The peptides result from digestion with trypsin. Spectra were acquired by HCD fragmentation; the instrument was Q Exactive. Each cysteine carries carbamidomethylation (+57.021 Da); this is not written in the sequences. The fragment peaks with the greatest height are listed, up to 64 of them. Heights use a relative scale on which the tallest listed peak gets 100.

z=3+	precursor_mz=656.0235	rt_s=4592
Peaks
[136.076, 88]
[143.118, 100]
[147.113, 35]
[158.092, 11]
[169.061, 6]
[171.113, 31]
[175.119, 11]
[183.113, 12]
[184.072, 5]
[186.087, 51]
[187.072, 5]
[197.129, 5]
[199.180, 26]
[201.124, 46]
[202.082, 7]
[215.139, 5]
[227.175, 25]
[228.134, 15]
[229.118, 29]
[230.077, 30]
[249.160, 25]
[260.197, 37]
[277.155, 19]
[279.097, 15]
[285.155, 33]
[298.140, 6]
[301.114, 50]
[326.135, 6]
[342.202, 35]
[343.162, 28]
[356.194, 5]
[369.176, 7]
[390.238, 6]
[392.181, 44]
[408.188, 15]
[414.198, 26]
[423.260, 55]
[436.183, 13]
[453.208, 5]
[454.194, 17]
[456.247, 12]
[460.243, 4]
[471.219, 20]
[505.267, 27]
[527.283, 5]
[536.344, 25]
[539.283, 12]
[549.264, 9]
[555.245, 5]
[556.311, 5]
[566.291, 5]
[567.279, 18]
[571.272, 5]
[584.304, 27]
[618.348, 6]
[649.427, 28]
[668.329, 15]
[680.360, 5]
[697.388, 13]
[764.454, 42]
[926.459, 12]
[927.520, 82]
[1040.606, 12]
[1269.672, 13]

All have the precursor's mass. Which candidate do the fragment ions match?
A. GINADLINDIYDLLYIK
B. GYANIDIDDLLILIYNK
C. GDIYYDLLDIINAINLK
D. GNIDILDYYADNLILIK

A

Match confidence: firm
Peaks accounted for: 136.076 (immonium Y) | 143.118 (a2) | 147.113 (y1) | 158.092 (internal NA-CO) | 171.113 (b2) | 186.087 (internal NA) | 187.072 (internal AD) | 199.180 (internal LI-CO) | 201.124 (internal DL-CO) | 202.082 (internal ND-CO) | 227.175 (internal LI) | 228.134 (internal IN) | 229.118 (internal DL) | 230.077 (internal ND) | 249.160 (internal IY-CO) | 260.197 (y2) | 277.155 (internal IY) | 279.097 (internal YD) | 285.155 (b3) | 301.114 (internal NAD) | 342.202 (internal DLI) | 343.162 (internal IND) | 356.194 (b4) | 390.238 (internal LLY) | 392.181 (internal DIY) | 414.198 (internal INAD) | 423.260 (y3) | 453.208 (b5-H2O) | 454.194 (b5-NH3) | 456.247 (internal DLIN) | 471.219 (b5) | 505.267 (internal IYDL) | 536.344 (y4) | 556.311 (a6) | 566.291 (b6-H2O) | 567.279 (b6-NH3) | 584.304 (b6) | 649.427 (y5) | 680.360 (b7-NH3) | 697.388 (b7) | 764.454 (y6) | 926.459 (b9) | 927.520 (y7) | 1040.606 (y8) | 1269.672 (y10)